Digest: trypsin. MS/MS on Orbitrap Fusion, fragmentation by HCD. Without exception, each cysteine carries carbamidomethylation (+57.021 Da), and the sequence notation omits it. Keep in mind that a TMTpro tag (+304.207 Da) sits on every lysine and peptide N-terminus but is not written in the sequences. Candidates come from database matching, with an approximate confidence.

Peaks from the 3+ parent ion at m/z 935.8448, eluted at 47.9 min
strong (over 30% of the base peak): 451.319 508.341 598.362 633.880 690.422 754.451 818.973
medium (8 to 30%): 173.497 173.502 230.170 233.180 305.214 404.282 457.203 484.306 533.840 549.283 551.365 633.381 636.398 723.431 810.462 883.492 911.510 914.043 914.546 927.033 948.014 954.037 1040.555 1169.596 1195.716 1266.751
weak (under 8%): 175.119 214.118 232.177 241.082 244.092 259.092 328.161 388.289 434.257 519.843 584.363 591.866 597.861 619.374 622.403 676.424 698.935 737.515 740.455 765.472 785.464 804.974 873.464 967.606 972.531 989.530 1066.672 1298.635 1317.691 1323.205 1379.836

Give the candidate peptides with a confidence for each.
KETVEAIQEEETSSQGK [99%]

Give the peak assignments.
241.08 (int EE-H2O), 259.09 (int EE), 305.21 (tag ion), 451.32 (y1), 484.31 (b3^2+), 508.34 (y2), 533.84 (b4^2+), 598.36 (b5^2+), 619.37 (y3-NH3), 633.88 (b6^2+), 636.40 (y3), 690.42 (b7^2+), 723.43 (y4), 737.52 (b1), 754.45 (b8^2+), 810.46 (y5), 818.97 (b9^2+), 883.49 (b10^2+), 911.51 (y6), 948.01 (b11^2+), 967.61 (b3), 989.53 (b12-H2O^2+), 1040.56 (y7), 1066.67 (b4), 1169.60 (y8), 1195.72 (b5), 1266.75 (b6), 1298.64 (y9), 1379.84 (b7)

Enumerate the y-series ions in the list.
y1, y2, y3, y4, y5, y6, y7, y8 and y9.

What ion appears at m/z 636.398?
m/z 636.398 is due to y3, that is, the last 3 residues (QGK), charge 1+.

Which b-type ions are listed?
b1, b3, b4, b5, b6, b7, b8, b9, b10 and b11.